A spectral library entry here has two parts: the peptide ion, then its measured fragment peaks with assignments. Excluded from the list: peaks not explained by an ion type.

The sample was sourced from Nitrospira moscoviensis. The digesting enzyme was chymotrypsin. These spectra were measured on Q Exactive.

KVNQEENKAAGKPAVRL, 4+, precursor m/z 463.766
210.160	5	b2-H2O
211.145	3	b2-NH3
228.171	6	b2
257.162	3	int(AGK)
271.177	7	y8+++
278.185	48	y5++
288.203	4	y2
325.188	4	b3-NH3
328.197	4	int(KAAG)
342.213	4	b3
372.154	5	int(NQE)
387.272	19	y3
406.263	4	y8++
424.266	4	int(PAVR)
441.781	6	y9++
442.280	26	a4
453.247	6	b4-NH3
458.309	51	y4
470.277	4	b4
505.829	3	y10++
512.267	3	b9-H2O++
538.337	6	y5-NH3
555.362	100	y5
582.291	5	b5-NH3
599.317	4	b5
711.331	3	b6-NH3
728.364	4	b6
740.479	9	y7
811.517	9	y8
825.377	3	b7-NH3
842.401	4	b7
882.551	8	y9
Match probability: 0.99

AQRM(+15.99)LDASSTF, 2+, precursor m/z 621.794
86.097	78	immonium L/I
101.072	18	immonium Q
112.087	10	immonium R-NH3
120.081	100	immonium F
166.087	99	y1
183.078	9	b2-NH3
200.104	14	b2
249.124	18	y2-H2O
267.135	65	y2
274.102	5	int(DAS)
336.156	7	y3-H2O
356.203	5	b3
366.179	10	b6++
401.697	10	b7++
532.253	7	int(RM(+15.99)LD)
616.325	9	b5
667.355	40	b6-CH4SO
731.352	39	b6
802.393	22	b7
825.426	24	b8-CH4SO
889.413	15	b8
958.430	11	b9-H2O
Match probability: 0.99

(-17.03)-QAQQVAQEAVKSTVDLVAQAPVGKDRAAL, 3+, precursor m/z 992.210
228.135	3	int(QV)
229.119	3	int(DL)
257.125	12	int(QQ)
271.140	4	int(AQA)
283.139	3	a3
299.172	6	int(QVA)
311.136	49	b3
325.188	4	int(APVG)
328.160	17	int(AQQ)
400.181	4	int(AQEA)
403.184	5	int(STVD)
422.167	5	b4-NH3
428.215	3	int(VAQE)
430.279	15	y4
439.194	63	b4
463.776	19	y9++
499.296	6	y10++
510.269	15	a5
521.237	4	b5-NH3
538.263	57	b5
545.306	6	y5
592.271	3	b6-NH3
598.841	8	y12++
609.300	19	b6
617.318	3	b12-H2O++
648.377	2	y13++
667.840	6	b13-H2O++
717.374	6	b14-H2O++
730.423	19	y7
737.359	4	b7
783.894	2	b15++
829.494	5	y8
866.398	15	b8
906.014	2	y18++
908.537	3	y9-H2O
926.543	100	y9
937.438	12	b9
970.053	5	y19++
997.580	35	y10
1036.508	10	b10
1055.110	5	y21++
1107.628	3	y11-H2O
1108.615	8	y11-NH3
1119.625	4	y22++
1125.638	23	y11
1142.610	6	b23-H2O++
1183.671	4	y23++
1196.678	41	y12
1219.183	12	y24++
1268.709	4	y25++
1295.745	13	y13
1334.681	5	b13-H2O
1335.667	3	b13-NH3
1408.824	6	y14
1523.853	7	y15
1566.779	13	b15
1622.935	3	y16
1723.962	3	y17
1811.004	6	y18
Match probability: 0.99

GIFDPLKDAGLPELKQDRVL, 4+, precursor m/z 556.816
159.076	7	int(DA-CO)
171.113	36	b2
183.150	68	int(PL-CO)
185.092	5	int(DP-CO)
187.072	8	int(DA)
199.108	27	int(PE-CO)
211.144	25	int(PL)
213.087	9	int(DP)
227.103	53	int(PE)
235.108	29	int(FD-CO)
242.186	20	int(LK)
244.093	35	int(QD)
244.130	11	int(KD)
263.103	23	int(FD)
315.167	4	int(KDA)
326.172	8	int(DPL)
339.239	16	int(PLK)
340.188	15	int(LPE)
357.178	14	int(DAGL)
357.216	5	int(LKD)
360.156	11	int(FDP)
371.218	5	y6-NH3++
372.189	6	int(KQD)
379.731	13	y6++
387.272	33	y3
400.196	4	int(QDR)
436.271	19	y7++
454.268	18	int(DPLK)
468.281	5	int(PELK)
485.272	31	y13+++
491.791	4	y8-H2O++
502.299	24	y4
525.303	6	int(PLKDA)
549.321	69	y9++
582.325	15	int(PLKDAG)
598.017	20	y16+++
598.353	26	y16+++ isotope
612.348	4	y5-H2O
613.331	8	b17+++
630.358	91	y5
634.376	8	y11++
669.892	14	y12++
711.371	6	int(PELKQD)
727.406	25	y13++
758.453	66	y6
782.445	4	y14-H2O++
791.453	32	y14++
847.990	10	y15++
871.536	47	y7
896.527	6	y16++
897.023	9	y16++ isotope
957.508	10	b9
1000.581	18	y8
1014.525	5	b10
1080.613	7	y9-NH3
1097.632	100	y9
1267.750	8	y11
1338.781	6	y12
1453.809	8	y13
Match probability: 0.99